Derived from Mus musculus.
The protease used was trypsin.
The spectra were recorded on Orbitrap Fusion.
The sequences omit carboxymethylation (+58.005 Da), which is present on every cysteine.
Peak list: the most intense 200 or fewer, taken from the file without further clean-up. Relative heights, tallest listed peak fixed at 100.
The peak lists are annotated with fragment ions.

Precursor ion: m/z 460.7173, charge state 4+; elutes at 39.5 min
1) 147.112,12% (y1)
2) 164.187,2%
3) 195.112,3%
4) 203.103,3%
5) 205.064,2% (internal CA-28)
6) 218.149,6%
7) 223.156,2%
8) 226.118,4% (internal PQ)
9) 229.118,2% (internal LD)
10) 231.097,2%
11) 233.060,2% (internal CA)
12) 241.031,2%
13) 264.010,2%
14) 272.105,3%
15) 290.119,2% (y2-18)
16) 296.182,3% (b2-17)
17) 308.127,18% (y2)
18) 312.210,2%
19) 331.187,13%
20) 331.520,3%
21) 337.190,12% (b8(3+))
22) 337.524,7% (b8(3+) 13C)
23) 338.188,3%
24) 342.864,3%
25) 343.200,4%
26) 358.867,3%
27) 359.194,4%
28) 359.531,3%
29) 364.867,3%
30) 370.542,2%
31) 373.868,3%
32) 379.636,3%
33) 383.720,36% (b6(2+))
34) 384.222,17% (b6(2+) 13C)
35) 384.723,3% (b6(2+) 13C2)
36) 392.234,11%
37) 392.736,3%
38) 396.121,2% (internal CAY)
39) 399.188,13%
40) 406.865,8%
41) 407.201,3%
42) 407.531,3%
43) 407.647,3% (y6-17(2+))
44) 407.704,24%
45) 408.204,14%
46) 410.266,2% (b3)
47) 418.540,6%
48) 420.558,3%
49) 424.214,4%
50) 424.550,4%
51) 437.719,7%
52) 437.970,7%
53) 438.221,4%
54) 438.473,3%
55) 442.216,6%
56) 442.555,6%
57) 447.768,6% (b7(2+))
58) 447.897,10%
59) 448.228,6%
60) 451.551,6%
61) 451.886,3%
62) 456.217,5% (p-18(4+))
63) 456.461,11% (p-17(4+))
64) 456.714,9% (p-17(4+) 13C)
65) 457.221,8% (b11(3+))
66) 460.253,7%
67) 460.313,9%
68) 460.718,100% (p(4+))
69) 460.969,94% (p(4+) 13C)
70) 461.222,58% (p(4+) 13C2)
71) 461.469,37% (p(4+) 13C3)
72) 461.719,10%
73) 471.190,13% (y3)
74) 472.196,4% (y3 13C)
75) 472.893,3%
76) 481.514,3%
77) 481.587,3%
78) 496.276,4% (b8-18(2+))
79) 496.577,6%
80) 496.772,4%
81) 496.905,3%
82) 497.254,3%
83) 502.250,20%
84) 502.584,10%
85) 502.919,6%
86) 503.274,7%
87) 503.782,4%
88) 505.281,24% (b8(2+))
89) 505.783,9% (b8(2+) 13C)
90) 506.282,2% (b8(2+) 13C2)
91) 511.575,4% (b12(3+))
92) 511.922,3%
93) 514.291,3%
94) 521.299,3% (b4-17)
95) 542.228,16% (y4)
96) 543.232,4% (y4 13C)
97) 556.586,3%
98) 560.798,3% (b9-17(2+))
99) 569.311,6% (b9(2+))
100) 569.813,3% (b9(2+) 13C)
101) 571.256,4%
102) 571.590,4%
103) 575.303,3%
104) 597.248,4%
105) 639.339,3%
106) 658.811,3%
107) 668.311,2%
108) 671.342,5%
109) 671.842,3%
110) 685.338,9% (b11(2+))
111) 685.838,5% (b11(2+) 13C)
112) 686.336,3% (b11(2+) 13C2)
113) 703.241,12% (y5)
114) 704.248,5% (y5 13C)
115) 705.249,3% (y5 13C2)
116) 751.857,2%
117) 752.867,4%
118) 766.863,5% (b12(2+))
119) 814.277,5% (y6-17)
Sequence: RRPQLDKDQCAYCK [near certain, 99%]
PTMs: only the fixed ones; Chemical formula: C75H122N24O26S2; Monoisotopic mass: 1838.8404 Da; Observed mass: 1838.840 Da